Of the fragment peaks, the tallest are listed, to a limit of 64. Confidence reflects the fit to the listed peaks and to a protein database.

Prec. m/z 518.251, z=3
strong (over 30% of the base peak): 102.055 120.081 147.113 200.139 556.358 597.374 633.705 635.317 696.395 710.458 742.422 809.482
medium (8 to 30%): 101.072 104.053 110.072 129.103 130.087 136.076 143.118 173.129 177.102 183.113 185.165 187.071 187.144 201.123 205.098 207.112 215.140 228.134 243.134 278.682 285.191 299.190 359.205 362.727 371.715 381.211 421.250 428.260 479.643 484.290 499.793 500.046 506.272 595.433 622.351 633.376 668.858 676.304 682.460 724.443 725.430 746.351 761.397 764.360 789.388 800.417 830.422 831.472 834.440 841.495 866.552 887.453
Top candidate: DERFQLEEFSPR
Conf.: probable
Competing matches: none found
Chemical formula: C68H101N19O23
Calculated mass: 1551.7318 Da
Cleavages seen: 5 of 11
Protein: Cell adhesion molecule 4 (Cadm4, Q8R464)
Residues: 74-85
Precursor neutral mass: 1551.731 Da
Interpreted peaks: imm. F = 120.081; imm. E = 102.055; y5 = 635.317; b5 = 676.304; y4 = 506.272; y6 = 764.360; imm. Q = 101.072; y3 = 359.205; b6 = 789.388; y6-H2O = 746.351; a6 = 761.397

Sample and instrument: Species of origin: Mus musculus. The sample: strain: C57BL/10J; extract: SDS lysate, MED FASP LysC and trypsin digest. The protein sample was treated with trypsin for digestion. The mass spectrometer used was Q Exactive HF, with HCD as the fragmentation method.